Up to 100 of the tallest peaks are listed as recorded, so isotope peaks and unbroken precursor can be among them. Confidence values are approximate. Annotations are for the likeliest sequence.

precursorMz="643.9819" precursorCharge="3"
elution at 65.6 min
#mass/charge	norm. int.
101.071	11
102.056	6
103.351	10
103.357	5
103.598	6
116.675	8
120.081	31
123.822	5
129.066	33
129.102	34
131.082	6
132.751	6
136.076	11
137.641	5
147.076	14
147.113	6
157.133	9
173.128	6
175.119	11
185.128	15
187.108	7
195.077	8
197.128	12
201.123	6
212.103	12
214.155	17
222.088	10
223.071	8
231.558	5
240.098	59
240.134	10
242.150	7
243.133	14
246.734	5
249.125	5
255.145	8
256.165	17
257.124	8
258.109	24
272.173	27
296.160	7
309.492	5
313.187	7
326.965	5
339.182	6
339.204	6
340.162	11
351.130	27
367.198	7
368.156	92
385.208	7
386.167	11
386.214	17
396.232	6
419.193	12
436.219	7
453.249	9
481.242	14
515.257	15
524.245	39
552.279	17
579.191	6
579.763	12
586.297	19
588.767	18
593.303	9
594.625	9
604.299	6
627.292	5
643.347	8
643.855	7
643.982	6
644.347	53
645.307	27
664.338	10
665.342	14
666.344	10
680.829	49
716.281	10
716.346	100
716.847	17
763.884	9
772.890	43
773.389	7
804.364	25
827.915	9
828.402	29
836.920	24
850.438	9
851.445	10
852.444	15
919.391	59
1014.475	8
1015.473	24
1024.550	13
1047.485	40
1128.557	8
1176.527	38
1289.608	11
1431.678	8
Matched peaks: 175.119 = y1 +R; 272.173 = y2 +P; 386.214 = y3 +N; 515.257 = y4 +E; 586.297 = y5 +A; 804.364 = y6 +W[+31.9898]; 919.391 = y7 +D; 1047.485 = y8 +K; 524.245 = y8^2+; 1176.527 = y9 +E; 588.767 = y9^2+; 1289.608 = y10 +L; 680.829 = y11^2+ +A; 1431.678 = y12 +A; 716.346 = y12^2+; 772.890 = y13^2+ +I; 836.920 = y14^2+ +Q; 258.109 = b2 +EQ; 386.167 = b3 +Q; 255.145 = y2-NH3; 249.125 = y4-H2O^2+; 579.763 = y9-H2O^2+; 763.884 = y13-H2O^2+; 827.915 = y14-H2O^2+; 828.402 = y14-NH3^2+; 240.098 = b2-H2O; 368.156 = b3-H2O; 481.242 = b4-H2O; 552.279 = b5-H2O; 102.056 = a1; 643.982 = p^3+; 157.133 = int(IA-CO); 185.128 = int(IA); 212.103 = int(NP); 214.155 = int(QI-CO); 242.150 = int(QI); 243.133 = int(LE); 256.165 = int(IAA); 257.124 = int(QQ); 313.187 = int(QIA); 385.208 = int(AALE); 101.071 = immonium Q; 716.847 = y12^2+ iso1; 773.389 = y13^2+ iso1
Likeliest peptide: EQQIAALEKDW[+31.9898]AENPR
Posterior probability: 90%
Mods: dioxidation on W11; Theoretical neutral mass: 1928.9228 Da; Intensity explained: 61%; Bond coverage: 14 of 15; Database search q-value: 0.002; Observed mass: 1928.924 Da

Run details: Proteins were proteolysed with trypsin. The measurements were made on Q Exactive HF.